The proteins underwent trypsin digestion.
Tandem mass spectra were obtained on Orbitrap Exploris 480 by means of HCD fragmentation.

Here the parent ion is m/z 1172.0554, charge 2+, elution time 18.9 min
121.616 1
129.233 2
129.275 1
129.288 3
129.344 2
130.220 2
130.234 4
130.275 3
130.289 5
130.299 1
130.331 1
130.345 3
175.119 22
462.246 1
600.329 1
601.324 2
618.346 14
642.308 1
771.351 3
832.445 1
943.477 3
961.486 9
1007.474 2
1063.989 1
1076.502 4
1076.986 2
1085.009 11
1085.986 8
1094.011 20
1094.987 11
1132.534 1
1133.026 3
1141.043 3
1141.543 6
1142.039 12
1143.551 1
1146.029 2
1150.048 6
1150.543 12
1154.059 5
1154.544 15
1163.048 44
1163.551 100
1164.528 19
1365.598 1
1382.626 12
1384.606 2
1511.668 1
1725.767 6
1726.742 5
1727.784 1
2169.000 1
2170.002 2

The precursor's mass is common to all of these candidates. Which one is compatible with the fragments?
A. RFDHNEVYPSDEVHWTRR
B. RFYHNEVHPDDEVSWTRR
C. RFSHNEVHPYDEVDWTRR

RFSHNEVHPYDEVDWTRR, option C. How many b and y ions does each candidate match? 6 for A, 7 for B and 14 for C.

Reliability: near certain
Peak labels: y(1) 175.12 | y(4)-H2O 600.33 | y(4)-NH3 601.32 | y(4) 618.35 | b(5) 642.31 | b(6) 771.35 | y(6) 832.45 | y(7)-H2O 943.48 | y(7) 961.49 | b(8) 1007.47 | y(8) 1076.50 | b(17)^2+ 1085.01 | y(17)^2+ 1094.01 | p-H2O^2+ 1163.05 | p-NH3^2+ 1163.55 | b(11)-NH3 1365.60 | b(11) 1382.63 | b(12) 1511.67 | b(14) 1725.77 | b(17) 2169.00 | y(17)-NH3 2170.00